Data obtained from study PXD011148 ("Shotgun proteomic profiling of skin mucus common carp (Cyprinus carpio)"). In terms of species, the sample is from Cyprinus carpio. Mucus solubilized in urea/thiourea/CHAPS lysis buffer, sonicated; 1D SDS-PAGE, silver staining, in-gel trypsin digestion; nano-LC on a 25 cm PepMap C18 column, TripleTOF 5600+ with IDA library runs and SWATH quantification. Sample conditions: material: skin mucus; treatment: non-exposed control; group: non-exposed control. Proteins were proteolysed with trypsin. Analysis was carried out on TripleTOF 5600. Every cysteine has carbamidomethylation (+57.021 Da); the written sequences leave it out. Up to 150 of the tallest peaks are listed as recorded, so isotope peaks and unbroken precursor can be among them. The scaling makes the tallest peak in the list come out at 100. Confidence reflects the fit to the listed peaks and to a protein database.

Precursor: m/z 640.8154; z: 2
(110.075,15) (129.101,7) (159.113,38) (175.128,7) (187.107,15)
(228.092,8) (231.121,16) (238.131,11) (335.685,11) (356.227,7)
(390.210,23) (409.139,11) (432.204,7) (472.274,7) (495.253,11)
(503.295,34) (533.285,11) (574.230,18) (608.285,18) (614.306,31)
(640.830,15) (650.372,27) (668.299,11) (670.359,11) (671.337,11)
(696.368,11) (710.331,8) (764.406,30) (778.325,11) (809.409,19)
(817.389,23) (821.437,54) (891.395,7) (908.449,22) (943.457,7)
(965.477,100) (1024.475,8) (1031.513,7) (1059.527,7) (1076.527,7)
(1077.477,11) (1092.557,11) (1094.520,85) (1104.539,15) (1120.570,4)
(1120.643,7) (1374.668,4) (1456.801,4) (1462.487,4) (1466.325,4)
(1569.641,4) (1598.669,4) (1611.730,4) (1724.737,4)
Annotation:
159.11  a(2)
187.11  b(2)
390.21  y(3)
503.30  y(4)
650.37  y(5)
764.41  y(6)
778.33  b(8)
821.44  y(7)
908.45  y(8)
965.48  y(9)
1076.53  y(10)-H2O
1077.48  y(10)-NH3
1094.52  y(10)
Proposed peptides:
1. SVEGSGNFINTR	99%
Modifications: none
Elemental formula: C53H85N17O20
Backbone bonds with an ion: 8 of 11
Measured neutral mass: 1279.616 Da
Order not fixed by the main ion series: S1-V2, N10-R12